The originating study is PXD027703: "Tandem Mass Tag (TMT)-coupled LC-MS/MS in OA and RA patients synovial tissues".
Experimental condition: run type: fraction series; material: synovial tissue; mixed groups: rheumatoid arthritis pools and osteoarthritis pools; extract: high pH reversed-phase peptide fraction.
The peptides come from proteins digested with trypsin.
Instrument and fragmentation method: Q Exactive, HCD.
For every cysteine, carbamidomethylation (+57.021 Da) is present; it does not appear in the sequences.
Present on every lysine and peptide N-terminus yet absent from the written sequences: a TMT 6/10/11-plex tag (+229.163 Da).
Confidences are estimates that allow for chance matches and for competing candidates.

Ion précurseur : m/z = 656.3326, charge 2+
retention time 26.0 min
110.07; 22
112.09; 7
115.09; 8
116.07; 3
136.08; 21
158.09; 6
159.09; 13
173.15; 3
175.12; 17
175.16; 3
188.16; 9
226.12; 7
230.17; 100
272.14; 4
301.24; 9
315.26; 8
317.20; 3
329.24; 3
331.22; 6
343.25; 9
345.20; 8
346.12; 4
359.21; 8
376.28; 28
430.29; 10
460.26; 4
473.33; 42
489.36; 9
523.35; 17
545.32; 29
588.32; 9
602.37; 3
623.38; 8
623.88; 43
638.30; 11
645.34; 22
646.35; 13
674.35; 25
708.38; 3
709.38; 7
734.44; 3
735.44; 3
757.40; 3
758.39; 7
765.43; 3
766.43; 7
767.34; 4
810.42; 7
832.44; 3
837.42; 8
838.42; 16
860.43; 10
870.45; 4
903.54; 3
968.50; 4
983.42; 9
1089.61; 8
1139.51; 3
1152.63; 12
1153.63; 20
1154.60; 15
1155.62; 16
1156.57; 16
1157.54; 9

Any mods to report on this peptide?
Negative.

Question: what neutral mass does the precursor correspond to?
1310.651 Da, found by subtracting 1.00728 from the m/z and multiplying the difference by 2.

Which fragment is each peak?
cleaved tag at 230.17; b3 at 545.32; b4 at 674.35; imm Y at 136.08; y1 at 175.12; imm W at 159.09; y4 at 638.30; b5 at 860.43; y7 at 983.42; a1 at 301.24; imm R-NH3 at 112.09; y1-NH3 at 158.09; y2-NH3 at 272.14; y5 at 767.34; internal SEE at 346.12; a5 at 832.44; b1 at 329.24

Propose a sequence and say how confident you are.
VSEEWYNR, 98%

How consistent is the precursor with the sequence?
Calculated m/z: 656.3302; error: +3.7 ppm.

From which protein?
Collagen alpha-1(XIV) chain (COL14A1, Q05707), residues 837 to 844.